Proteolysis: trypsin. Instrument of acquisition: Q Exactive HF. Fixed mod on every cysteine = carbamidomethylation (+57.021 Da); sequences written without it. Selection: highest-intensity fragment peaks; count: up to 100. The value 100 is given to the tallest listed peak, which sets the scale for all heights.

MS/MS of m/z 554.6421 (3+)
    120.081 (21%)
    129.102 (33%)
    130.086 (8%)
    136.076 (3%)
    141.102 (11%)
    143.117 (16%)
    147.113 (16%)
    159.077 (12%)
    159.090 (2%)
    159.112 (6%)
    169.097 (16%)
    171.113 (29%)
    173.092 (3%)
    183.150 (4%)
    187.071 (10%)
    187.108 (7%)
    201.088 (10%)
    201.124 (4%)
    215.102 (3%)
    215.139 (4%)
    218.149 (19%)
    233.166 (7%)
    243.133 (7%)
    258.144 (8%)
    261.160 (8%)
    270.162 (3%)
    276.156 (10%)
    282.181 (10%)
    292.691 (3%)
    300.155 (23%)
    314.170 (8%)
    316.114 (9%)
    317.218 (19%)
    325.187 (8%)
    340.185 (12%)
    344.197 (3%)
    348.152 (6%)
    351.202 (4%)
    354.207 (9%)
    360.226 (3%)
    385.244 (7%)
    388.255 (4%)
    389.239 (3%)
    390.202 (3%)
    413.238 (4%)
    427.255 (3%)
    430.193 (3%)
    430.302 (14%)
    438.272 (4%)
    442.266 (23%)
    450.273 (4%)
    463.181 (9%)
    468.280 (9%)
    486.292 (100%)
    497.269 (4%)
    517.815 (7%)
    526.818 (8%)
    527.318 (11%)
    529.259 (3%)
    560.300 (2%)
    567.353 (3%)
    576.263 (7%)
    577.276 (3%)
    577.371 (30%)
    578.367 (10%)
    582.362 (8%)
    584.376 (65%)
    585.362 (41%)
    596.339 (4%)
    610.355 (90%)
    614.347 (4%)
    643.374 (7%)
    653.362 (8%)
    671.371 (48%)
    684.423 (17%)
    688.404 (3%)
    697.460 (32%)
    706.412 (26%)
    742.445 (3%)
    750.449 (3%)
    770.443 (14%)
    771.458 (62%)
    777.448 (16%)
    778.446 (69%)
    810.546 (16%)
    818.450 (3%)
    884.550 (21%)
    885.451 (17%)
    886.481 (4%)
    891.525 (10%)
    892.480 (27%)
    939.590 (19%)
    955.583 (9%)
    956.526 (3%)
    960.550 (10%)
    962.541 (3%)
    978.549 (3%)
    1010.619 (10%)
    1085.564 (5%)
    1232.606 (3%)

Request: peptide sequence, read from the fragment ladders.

The precursor at m/z 554.6421, charge 3+, has a neutral mass of 1660.904 Da.

y series (read from the C-terminus; start 19.018, water plus a proton):
y1 147.113: +128.095 = K
y2 218.149: +71.036 = A
y3 317.218: +99.069 = V
y4 430.302: +113.084 = L/I
y5 577.371: +147.069 = F
y6 706.412: +129.041 = E
y7 777.448: +71.036 = A
y8 892.480: +115.032 = D
From the final y ion to the whole peptide (MH+): 769.43 = a stretch that the mass alone does not identify

b ions in order from the N-terminus, measured from a proton (1.007):
b? 527.318: +526.311 = a stretch that the mass alone does not identify
b? 614.347: +87.029 = S
b? 671.371: +57.024 = G
b? 770.443: +99.072 = V
b? 1232.606: +462.163 = a stretch that the mass alone does not identify

So far the sequence reads <gap 526.311>SGVDAEFLVAK, with masses in place of the unread parts. Mass does not tell L from I, so L stands for either.

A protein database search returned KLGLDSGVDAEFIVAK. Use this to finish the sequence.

526.311 Da is KLGLD, whose residues add up to 526.311.
Its calculated mass is 1660.904 Da, and the precursor gives 1660.904.

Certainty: almost certain, 99%
Interpreted peaks:
y1 147.113
y2 218.149
y3 317.218
y3^2 159.112
y4 430.302
y5 577.371
y6 706.412
y7 777.448
y8 892.480
b5 527.318
b6 614.347
b7 671.371
b8 770.443
b12 1232.606
y1-H2O 129.102
y1-NH3 130.086
y2-NH3 201.124
y6-H2O 688.404
b3-NH3 282.181
b3-H2O^2 141.102
b6-H2O 596.339
b7-H2O 653.362
a7 643.374
a8 742.445
DAE internal 316.114
FIV internal 360.226
EFI internal 390.202
DAEF internal 463.181
immonium F 120.081
Probably mixed in: KAELPAPALSVVPLEK/3 at m/z 554.67, with y2 276.156, y3 389.239, b4 442.266, y4 486.292, y5 585.362, b6 610.355, y6 684.423, y7 771.458, b8 778.446, y8 884.550, b9 891.525, y9 955.583